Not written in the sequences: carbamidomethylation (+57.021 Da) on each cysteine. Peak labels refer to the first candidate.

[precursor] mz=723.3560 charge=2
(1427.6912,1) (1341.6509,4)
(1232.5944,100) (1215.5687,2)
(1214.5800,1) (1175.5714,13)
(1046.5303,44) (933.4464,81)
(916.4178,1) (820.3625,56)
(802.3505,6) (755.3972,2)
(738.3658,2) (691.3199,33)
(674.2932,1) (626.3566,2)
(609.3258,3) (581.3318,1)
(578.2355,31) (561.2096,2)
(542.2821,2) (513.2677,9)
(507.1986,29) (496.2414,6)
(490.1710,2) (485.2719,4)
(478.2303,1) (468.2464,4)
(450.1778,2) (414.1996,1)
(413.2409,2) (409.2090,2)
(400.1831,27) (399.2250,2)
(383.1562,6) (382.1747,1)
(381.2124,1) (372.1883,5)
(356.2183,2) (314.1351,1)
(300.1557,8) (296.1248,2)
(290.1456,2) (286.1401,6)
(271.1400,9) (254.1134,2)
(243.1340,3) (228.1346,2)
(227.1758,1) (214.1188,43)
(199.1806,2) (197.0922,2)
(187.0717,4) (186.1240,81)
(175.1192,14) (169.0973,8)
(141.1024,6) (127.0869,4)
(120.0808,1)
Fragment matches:
- 175.12: y1
- 290.15: y2
- 450.18: y3
- 507.20: y4
- 578.24: y5
- 691.32: y6
- 820.36: y7
- 933.45: y8
- 1046.53: y9
- 1175.57: y10
- 1232.59: y11
- 214.12: b2
- 271.14: b3
- 400.18: b4
- 513.27: b5
- 626.36: b6
- 755.40: b7
- 490.17: y4-NH3
- 561.21: y5-NH3
- 674.29: y6-NH3
- 802.35: y7-H2O
- 916.42: y8-NH3
- 1214.58: y11-H2O
- 1215.57: y11-NH3
- 197.09: b2-NH3
- 254.11: b3-NH3
- 382.17: b4-H2O
- 383.16: b4-NH3
- 496.24: b5-NH3
- 609.33: b6-NH3
- 738.37: b7-NH3
- 186.12: a2
- 372.19: a4
- 485.27: a5
- 187.07: internal GE
- 199.18: internal II-CO
- 227.18: internal II
- 243.13: internal EI
- 286.14: internal VGE
- 300.16: internal GEI
- 356.22: internal EII
- 399.23: internal VGEI
- 413.24: internal GEII
Peptide call: NVGEIIELAGCDR, 99%
PTMs: only the fixed ones
Molecular formula: C59H100N18O22S
Calculated mass: 1444.6980 Da
Precursor error: -0.4 ppm
Cleavages seen: 11 of 12
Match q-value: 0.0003
Measured neutral mass: 1444.697 Da

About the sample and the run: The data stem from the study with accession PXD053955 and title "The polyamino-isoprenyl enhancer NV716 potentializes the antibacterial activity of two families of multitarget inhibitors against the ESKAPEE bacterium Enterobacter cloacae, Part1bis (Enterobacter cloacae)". The sample derives from Enterobacter cloacae. Recorded for this sample: strain: ATCC 23355; material: cell lysate; extract: streptavidin enrichment of click-labelled proteins. Proteins were subjected to digestion with trypsin. Measurements were performed with Q Exactive Plus as the instrument. Fragments with a clear isotope pattern were recalculated as singly charged ions.